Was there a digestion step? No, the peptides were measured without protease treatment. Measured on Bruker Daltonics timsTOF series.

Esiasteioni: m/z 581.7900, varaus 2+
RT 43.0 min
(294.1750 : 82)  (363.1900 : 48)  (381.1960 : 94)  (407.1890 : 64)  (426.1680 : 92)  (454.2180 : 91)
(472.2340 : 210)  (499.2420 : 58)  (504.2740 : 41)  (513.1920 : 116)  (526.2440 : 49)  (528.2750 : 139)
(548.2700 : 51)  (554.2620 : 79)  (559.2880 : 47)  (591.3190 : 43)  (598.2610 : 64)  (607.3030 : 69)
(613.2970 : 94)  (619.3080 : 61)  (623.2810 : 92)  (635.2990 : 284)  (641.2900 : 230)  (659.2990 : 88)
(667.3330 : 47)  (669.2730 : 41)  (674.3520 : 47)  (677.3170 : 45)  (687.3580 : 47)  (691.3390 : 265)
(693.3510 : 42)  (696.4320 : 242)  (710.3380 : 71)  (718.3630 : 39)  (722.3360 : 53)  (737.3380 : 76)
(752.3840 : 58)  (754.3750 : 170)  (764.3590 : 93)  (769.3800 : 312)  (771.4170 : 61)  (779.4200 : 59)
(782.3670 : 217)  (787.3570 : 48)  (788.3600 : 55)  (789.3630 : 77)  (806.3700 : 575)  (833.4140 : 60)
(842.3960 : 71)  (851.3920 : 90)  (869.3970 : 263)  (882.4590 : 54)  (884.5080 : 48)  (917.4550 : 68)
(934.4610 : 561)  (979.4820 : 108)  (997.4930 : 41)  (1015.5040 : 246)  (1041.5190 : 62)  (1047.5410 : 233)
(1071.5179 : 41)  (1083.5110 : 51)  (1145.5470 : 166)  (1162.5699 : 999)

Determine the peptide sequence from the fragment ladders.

From precursor m/z 581.7900 and charge 2+, the neutral mass comes to 1161.565 Da.

y ladder, starting at 19.018 for water plus a proton, read from the C-terminus:
y2 294.1750: +275.1572 = a gap consistent with F + K
y4 528.2750: +234.1000 = a gap consistent with A + Y, or F + S, or H + P
y5 691.3390: +163.0640 = Y
y6 806.3700: +115.0310 = D
y7 934.4610: +128.0910 = K
y8 1047.5410: +113.0800 = L/I
Delta mass, final y ion to intact peptide (MH+): 115.03 = D

b series from the N-terminal end, starting value H+ (1.007):
b? 472.2340: +471.2267 = unidentified residues
b? 635.2990: +163.0650 = Y
b? 782.3670: +147.0680 = F
b? 869.3970: +87.0300 = S
b? 997.4930: +128.0960 = K
From the final b ion to the whole peptide (MH+ minus water): 147.07 = F

The match is DLKDYFSKF (calculated mass 1161.571 Da). The steps do not tell L from I, so the letters chosen there are not shown by the ladders.

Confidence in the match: 0.99
Annotation: {"1162.5699": "p+", "806.3700": "y6+", "934.4610": "y7+", "635.2990": "b5+", "691.3390": "y5+", "869.3970": "b7+", "1047.5410": "y8+", "782.3670": "b6+", "472.2340": "b4+", "754.3750": "a6+", "528.2750": "y4+", "513.1920": "DYFS internal", "979.4820": "b8-H2O+", "764.3590": "b6-H2O+", "426.1680": "DYF internal", "851.3920": "b7-H2O+", "294.1750": "y2+", "554.2620": "KDYF internal", "607.3030": "a5+", "407.1890": "KDY internal", "499.2420": "b8++", "788.3600": "y6-H2O+", "997.4930": "b8+"}